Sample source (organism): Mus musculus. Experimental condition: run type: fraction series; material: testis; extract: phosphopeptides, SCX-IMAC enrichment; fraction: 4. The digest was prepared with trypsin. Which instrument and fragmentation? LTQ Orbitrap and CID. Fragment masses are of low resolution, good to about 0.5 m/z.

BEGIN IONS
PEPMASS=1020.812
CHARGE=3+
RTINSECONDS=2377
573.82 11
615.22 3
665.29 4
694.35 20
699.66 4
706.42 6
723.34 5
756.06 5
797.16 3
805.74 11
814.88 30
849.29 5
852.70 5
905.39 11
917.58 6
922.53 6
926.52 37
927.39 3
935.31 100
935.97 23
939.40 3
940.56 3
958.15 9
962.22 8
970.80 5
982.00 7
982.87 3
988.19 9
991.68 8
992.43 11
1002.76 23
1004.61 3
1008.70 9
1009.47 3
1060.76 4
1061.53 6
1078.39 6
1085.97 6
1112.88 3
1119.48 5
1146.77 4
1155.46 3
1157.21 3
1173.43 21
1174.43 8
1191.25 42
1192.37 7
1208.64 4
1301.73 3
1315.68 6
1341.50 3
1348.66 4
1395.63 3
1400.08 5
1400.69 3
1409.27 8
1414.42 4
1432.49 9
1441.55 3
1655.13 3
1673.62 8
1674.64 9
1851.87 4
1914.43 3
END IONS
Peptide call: TNLTSQSSATSLPGSPGSPGSPGSPGS[+79.9663]PGSVPK
Chance of being right: 75%
Could also be: TNLTSQSSATSLPGSPGSPGSPGSPGSPGS[+79.9663]VPK - 15%
These differ only in where the modification sits.
Taxon: Mus musculus
Labelled peaks (top candidate): 935.31: y21++, 1191.25: b12, 926.52: y21-H2O++, 814.88: y18++, 1173.43: b12-H2O, 694.35: y15++, 573.82: y12++, 992.43: y10, 805.74: y18-H2O++, 905.39: y9, 988.19: prec-H3PO4+++, 1432.49: b15, 1674.64: y20-H3PO4, 958.15: b21++, 1409.27: b31++, 1673.62: b18, 1085.97: y24++, 1400.08: b31-H2O++, 1208.64: y27++, 1155.46: b26++